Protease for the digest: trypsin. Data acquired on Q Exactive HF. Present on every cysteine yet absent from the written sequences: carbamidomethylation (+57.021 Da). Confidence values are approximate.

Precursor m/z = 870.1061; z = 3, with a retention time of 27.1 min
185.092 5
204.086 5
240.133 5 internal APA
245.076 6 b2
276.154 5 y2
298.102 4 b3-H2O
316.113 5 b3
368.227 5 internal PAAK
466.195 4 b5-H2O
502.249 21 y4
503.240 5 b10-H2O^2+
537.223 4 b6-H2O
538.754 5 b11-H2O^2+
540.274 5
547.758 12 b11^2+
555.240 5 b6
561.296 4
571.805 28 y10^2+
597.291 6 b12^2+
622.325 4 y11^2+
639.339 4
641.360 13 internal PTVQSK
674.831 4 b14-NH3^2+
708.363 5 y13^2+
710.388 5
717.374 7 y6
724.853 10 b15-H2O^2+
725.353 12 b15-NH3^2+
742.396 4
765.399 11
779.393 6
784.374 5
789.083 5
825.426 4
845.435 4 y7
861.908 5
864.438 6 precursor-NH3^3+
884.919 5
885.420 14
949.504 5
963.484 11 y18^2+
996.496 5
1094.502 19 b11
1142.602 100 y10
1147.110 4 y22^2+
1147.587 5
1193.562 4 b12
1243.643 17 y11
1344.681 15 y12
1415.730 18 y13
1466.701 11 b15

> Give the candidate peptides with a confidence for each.
EDAPAAKPDQAVATTPTVQSKPEEK - 99%